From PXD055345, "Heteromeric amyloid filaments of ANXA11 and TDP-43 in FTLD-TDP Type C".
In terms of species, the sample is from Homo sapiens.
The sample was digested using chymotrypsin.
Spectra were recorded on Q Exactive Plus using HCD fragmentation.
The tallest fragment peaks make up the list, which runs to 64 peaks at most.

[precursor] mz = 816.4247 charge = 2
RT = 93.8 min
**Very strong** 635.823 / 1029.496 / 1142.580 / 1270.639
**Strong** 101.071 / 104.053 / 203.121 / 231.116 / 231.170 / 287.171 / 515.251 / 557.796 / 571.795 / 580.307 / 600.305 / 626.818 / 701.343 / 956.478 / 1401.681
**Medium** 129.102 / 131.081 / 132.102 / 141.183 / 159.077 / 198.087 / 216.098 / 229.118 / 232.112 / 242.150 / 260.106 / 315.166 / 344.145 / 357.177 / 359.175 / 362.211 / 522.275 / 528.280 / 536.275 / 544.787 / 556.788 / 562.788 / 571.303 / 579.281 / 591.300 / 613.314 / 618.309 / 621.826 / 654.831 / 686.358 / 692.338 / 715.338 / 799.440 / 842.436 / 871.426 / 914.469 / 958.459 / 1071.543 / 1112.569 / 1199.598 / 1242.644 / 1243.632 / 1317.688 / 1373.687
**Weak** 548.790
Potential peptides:
#1 ASGVNTRIDDLQMVL	99%
Modified residues: none
Molecular formula: C68H118N20O24S
Share of listed intensity explained: 75%
Bonds covered: 11 of 14
Protein match: V-type proton ATPase 116 kDa subunit a 1 (ATP6V0A1, Q93050)
Protein's organism: Homo sapiens
Observed mass: 1630.835 Da
Peaks accounted for: 101.071 imm. Q | 104.053 imm. M | 131.081 a2 | 132.102 y1 | 159.077 b2 | 198.087 b3-H2O | 203.121 internal MV-CO | 216.098 b3 | 229.118 internal ID | 231.116 internal MV | 231.170 y2 | 232.112 internal QM-CO | 242.150 internal LQ | 260.106 internal QM | 287.171 a4 | 315.166 b4 | 344.145 internal IDD | 357.177 internal DLQ | 359.175 internal QMV | 362.211 y3 | 515.251 b10^2+ | 562.788 b11-H2O^2+ | 571.795 b11^2+ | 626.818 b12-H2O^2+ | 635.823 b12^2+ | 686.358 b7 | 692.338 b13-H2O^2+ | 701.343 b13^2+ | 799.440 b8 | 914.469 b9 | 1029.496 b10 | 1142.580 b11 | 1242.644 a12 | 1270.639 b12 | 1317.688 y11 | 1373.687 a13 | 1401.681 b13